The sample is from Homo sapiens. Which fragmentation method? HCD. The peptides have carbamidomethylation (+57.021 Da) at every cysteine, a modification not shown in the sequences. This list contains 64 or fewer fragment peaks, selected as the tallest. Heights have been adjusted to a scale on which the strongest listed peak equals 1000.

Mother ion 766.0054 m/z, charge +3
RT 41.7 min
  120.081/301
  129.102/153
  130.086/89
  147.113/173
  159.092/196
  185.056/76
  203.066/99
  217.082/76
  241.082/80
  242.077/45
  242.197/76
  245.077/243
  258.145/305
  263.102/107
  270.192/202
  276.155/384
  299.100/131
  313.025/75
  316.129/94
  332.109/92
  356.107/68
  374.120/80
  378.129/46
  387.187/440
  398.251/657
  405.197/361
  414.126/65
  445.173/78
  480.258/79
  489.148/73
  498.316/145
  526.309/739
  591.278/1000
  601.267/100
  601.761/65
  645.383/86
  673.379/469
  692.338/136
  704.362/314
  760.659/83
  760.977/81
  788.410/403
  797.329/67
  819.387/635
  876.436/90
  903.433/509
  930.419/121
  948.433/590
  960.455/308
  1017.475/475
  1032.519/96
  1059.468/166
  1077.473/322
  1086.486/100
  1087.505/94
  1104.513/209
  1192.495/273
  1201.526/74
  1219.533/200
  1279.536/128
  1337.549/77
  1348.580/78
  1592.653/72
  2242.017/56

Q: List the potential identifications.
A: RIQQFDDGGSDEEDIWEEK - 0.99

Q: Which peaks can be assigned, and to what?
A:
* 591.278 = y4
* 526.309 = b4
* 398.251 = b3
* 819.387 = y6
* 948.433 = y7
* 903.433 = b7
* 1017.475 = b9
* 673.379 = b5
* 387.187 = y3-H2O
* 788.410 = b6
* 276.155 = y2
* 405.197 = y3
* 1077.473 = y8
* 704.362 = y5
* 960.455 = b8
* 258.145 = y2-H2O
* 120.081 = immonium F
* 1192.495 = y9
* 245.077 = internal DE
* 1104.513 = b10
* 270.192 = b2
* 1219.533 = b11
* 159.092 = immonium W
* 147.113 = y1
* 1059.468 = y8-H2O
* 129.102 = y1-H2O
* 498.316 = a4
* 1279.536 = y10
* 930.419 = y7-H2O
* 263.102 = internal FD
* 1086.486 = b10-H2O
* 601.267 = b11-H2O++
* 203.066 = internal SD
* 316.129 = internal WE
* 332.109 = internal SDE
* 130.086 = y1-NH3
* 645.383 = a5
* 374.120 = internal DEE
* 445.173 = internal WEE
* 1348.580 = b12
* 185.056 = internal SD-H2O
* 217.082 = internal DE-CO
* 242.197 = a2
* 1201.526 = b11-H2O
* 489.148 = internal DEED
* 1592.653 = b14
* 356.107 = internal DEE-H2O
* 601.761 = b11-NH3++
* 378.129 = internal FDD

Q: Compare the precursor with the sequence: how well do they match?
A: The theoretical value, m/z 766.0049, yields a relative error of +0.7 ppm.

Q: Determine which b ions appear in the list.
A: b2, b3, b4, b5, b6, b7, b8, b9, b10, b11, b12 and b14.

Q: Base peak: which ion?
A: The identity of the m/z 591.278 peak is y4: the last 4 residues (WEEK), charge 1+.

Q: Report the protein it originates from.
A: Serine/threonine-protein phosphatase 6 regulatory subunit 3 (PPP6R3, Q5H9R7), residues 608 to 626.